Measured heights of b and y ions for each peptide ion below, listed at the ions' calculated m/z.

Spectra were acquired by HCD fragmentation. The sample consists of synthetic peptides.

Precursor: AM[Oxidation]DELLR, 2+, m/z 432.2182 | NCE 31
645.357 : 100.00 "y5", 530.330 : 31.01 "y4", 175.119 : 30.00 "y1", 401.287 : 22.00 "y3"
288.203 : 14.00 "y2", 219.080 : 7.00 "b2", 396.700 : 4.00 "y6 2+", 792.392 : 4.00 "y6"
334.107 : 3.00 "b3"

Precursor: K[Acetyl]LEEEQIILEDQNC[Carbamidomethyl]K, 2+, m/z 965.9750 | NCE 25
906.399 : 100.00 "y7", 1019.483 : 95.02 "y8", 912.467 : 52.98 "b7", 793.315 : 52.00 "y6"
664.272 : 40.99 "y5", 1132.567 : 40.99 "y9", 1025.551 : 37.99 "b8", 284.197 : 35.01 "b2"
413.239 : 32.01 "b3", 1260.625 : 32.01 "y10", 799.383 : 31.01 "b6", 1647.753 : 30.00 "y13"
1389.668 : 25.00 "y11", 671.325 : 18.99 "b5", 1518.710 : 18.99 "y12", 542.282 : 18.01 "b4"
1138.635 : 15.00 "b9", 549.245 : 14.00 "y4", 421.186 : 11.00 "y3", 1267.678 : 10.00 "b10"
307.143 : 8.00 "y2", 147.113 : 2.00 "y1", 824.380 : 2.00 "y13 2+", 1382.705 : 2.00 "b11"
1760.837 : 2.00 "y14"

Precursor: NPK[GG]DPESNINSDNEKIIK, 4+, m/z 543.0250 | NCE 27
530.785 : 100.00 "y9 2+", 687.865 : 62.99 "y12 2+", 587.327 : 45.00 "y10 2+", 534.277 : 37.01 "y14 3+"
644.349 : 31.01 "y11 2+", 473.764 : 27.00 "y8 2+", 569.268 : 18.99 "b4", 685.683 : 17.00 "y17 3+"
147.113 : 16.00 "y1", 1060.563 : 14.00 "y9", 946.520 : 12.00 "y8", 398.185 : 11.00 "b6 2+"
260.197 : 10.00 "y2", 800.912 : 10.00 "y14 2+", 882.395 : 9.00 "b7", 653.332 : 8.00 "y16 3+"
859.488 : 8.00 "y7", 454.241 : 7.00 "b3", 752.386 : 7.00 "y13 2+", 795.363 : 7.00 "b6"
996.438 : 6.00 "b8", 441.701 : 5.00 "b7 2+", 744.461 : 5.00 "y6", 212.103 : 4.00 "b2"
285.138 : 4.00 "b4 2+", 430.248 : 4.00 "y7 2+", 458.912 : 4.00 "y12 3+", 498.723 : 4.00 "b8 2+"
501.376 : 4.00 "y4", 372.734 : 3.00 "y6 2+", 373.281 : 3.00 "y3", 391.887 : 3.00 "y10 3+"
555.265 : 3.00 "b9 2+", 333.664 : 2.00 "b5 2+", 572.620 : 2.00 "y15 3+", 630.419 : 2.00 "y5"
666.321 : 2.00 "b5", 1173.647 : 2.00 "y10", 429.902 : 1.00 "y11 3+", 612.286 : 1.00 "b10 2+"
858.426 : 1.00 "y15 2+"

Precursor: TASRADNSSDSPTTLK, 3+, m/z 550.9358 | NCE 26
739.858 : 100.00 "y14 2+", 761.404 : 78.32 "y7", 559.345 : 53.32 "y5", 848.436 : 45.00 "y8"
646.377 : 43.33 "y6", 716.332 : 30.00 "b7", 173.092 : 28.34 "b2", 775.376 : 23.33 "y15 2+"
803.364 : 18.33 "b8", 402.186 : 13.33 "b8 2+", 147.113 : 11.66 "y1", 280.176 : 10.00 "y5 2+"
358.670 : 10.00 "b7 2+", 503.215 : 10.00 "b10 2+", 602.289 : 10.00 "b6", 935.468 : 8.33 "y9"
1005.423 : 8.33 "b10", 323.692 : 6.67 "y6 2+", 361.245 : 6.67 "y3", 546.731 : 6.67 "b11 2+"
890.396 : 5.00 "b9", 416.225 : 3.33 "b4", 468.238 : 3.33 "y9 2+", 260.197 : 1.67 "y2"
424.722 : 1.67 "y8 2+", 462.292 : 1.67 "y4"

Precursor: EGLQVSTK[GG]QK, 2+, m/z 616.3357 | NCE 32
705.389 : 100.00 "y5", 804.457 : 66.02 "y6", 932.516 : 22.00 "y7", 618.357 : 18.01 "y4"
187.071 : 17.00 "b2", 147.113 : 11.00 "y1", 275.171 : 11.00 "y2", 517.309 : 11.00 "y3"
428.214 : 9.00 "b4", 300.155 : 8.00 "b3", 527.282 : 4.00 "b5", 353.198 : 3.00 "y5 2+"
466.762 : 2.00 "y7 2+"